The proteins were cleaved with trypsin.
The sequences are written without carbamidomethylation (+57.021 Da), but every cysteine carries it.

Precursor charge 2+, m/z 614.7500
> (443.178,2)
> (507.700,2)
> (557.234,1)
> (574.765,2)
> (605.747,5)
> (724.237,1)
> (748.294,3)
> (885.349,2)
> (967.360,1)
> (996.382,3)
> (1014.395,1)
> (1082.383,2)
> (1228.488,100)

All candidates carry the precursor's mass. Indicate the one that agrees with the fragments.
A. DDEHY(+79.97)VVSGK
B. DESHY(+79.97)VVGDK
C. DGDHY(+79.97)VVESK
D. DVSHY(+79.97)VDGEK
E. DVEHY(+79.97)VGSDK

Candidate E. Number of matched b and y ions: 2 for A, 3 for B, 2 for C, 4 for D and 9 for E.

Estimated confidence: confident
Assignments: 748.294 = y6+; 885.349 = y7+; 443.178 = y7++; 1014.395 = y8+; 507.700 = y8++; 557.234 = y9++; 724.237 = b5+; 967.360 = b8+; 1082.383 = b9+; 996.382 = y8-H2O+; 605.747 = precursor-H2O++; 1228.488 = precursor+